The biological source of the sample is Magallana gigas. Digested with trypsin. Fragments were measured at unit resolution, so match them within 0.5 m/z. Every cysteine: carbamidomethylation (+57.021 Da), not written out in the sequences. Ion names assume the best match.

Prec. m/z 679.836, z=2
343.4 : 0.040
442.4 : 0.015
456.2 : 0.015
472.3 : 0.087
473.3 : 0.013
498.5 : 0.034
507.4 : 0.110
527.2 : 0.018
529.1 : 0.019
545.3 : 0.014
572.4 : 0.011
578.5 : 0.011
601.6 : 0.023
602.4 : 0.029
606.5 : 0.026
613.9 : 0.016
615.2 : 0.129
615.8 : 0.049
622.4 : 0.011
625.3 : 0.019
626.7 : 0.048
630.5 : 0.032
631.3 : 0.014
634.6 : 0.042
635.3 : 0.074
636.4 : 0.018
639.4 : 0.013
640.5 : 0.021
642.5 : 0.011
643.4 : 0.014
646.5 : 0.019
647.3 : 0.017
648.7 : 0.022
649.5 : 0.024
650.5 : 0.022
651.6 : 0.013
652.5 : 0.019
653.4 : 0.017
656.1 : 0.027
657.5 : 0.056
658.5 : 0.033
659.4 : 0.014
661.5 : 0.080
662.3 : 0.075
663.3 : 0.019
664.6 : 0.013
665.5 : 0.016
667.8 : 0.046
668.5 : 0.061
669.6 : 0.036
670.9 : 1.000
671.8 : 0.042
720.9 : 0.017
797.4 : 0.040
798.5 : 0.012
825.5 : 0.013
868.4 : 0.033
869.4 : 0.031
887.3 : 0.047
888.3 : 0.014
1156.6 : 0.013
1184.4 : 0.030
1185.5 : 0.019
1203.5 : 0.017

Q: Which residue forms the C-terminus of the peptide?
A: Arginine, R.

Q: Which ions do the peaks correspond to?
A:
y4: 472.3
y6^2: 343.4
y9^2: 507.4
y11^2: 615.2
b8: 887.3
b11: 1184.4
y6-NH3: 668.5
y7-NH3: 797.4
y8-NH3: 868.4
b6-H2O: 656.1
prec-H2O^2: 670.9
y4 M+1: 473.3
y7-NH3 M+1: 798.5
b8 M+1: 888.3
b11 M+1: 1185.5

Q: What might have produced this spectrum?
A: ESEQAEGRPTVR - 99%

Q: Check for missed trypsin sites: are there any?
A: Missed sites: 0.

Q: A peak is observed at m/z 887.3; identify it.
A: m/z 887.3 = b8; the first 8 residues (ESEQAEGR), charge 1+.

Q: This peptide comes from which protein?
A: Neurobeachin (CGI_10022557, K1QET6), residues 1075 to 1086 (not unique: other genes encoding it, 1).

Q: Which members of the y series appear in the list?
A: y4, y6, y9 and y11.